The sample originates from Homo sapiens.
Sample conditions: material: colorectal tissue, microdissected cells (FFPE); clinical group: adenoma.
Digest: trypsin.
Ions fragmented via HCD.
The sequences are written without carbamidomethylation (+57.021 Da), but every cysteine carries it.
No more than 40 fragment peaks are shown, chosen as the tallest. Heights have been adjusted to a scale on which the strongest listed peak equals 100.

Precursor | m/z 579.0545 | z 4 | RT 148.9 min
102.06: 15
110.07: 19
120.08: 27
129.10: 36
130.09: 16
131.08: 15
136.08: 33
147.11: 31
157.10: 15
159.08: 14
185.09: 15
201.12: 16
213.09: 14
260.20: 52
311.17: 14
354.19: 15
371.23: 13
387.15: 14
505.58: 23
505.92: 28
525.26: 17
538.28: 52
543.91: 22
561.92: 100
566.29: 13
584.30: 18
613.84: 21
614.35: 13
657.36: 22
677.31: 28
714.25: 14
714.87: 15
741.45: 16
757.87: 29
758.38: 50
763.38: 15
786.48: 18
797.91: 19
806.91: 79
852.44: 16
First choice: GTGVVTSVPSDSPDDIAALRDLK [90%]
Calculated mass: 2312.1860 Da; Intensity explained: 53%; Protein match: Leucine--tRNA ligase, cytoplasmic (LARS1, Q9P2J5); Residues: 385-407; Measured neutral mass: 2312.189 Da
Matched peaks: 806.91 y15^2+, 538.28 y15^3+, 260.20 y2, 758.38 y14^2+, 129.10 y1-18, 147.11 y1, 657.36 y12^2+, 613.84 y11^2+, 797.91 y15-18^2+, 786.48 y7, 584.30 b7-18, 130.09 y1-17, 201.12 internal VT, 714.87 y13^2+, 157.10 internal GV, 131.08 a2, 185.09 internal PS, 387.15 internal PSDS, 213.09 internal PD, 159.08 b2